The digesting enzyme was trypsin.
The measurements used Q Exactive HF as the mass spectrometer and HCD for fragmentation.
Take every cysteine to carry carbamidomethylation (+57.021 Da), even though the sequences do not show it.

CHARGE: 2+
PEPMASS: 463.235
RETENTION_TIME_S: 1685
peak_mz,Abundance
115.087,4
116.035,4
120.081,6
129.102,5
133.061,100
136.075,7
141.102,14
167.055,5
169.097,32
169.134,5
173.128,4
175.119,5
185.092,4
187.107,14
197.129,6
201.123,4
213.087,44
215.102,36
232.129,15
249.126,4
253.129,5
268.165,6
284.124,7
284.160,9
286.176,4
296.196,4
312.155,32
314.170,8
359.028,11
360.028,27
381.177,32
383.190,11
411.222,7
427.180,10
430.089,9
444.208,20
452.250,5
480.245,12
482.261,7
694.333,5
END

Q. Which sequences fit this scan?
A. VDVPAPDVN - confident

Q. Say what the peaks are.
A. 133.061 (y1), 232.129 (y2), 444.208 (y4), 215.102 (b2), 314.170 (b3), 411.222 (b4), 482.261 (b5), 694.333 (b7), 116.035 (y1-NH3), 427.180 (y4-NH3), 187.107 (a2), 286.176 (a3), 141.102 (internal PA-CO), 169.097 (internal PA), 169.134 (internal VP-CO), 185.092 (internal PD-CO), 197.129 (internal VP), 213.087 (internal PD), 268.165 (internal VPA), 284.124 (internal APD), 312.155 (internal DVP), 381.177 (internal PAPD), 383.190 (internal DVPA), 480.245 (internal PAPDV)

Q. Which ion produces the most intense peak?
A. m/z 133.061 is due to y1, that is, the last residue (N), charge 1+.

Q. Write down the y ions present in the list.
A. y1, y2 and y4.

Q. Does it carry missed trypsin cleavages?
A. There are none.

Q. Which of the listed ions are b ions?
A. b2, b3, b4, b5 and b7.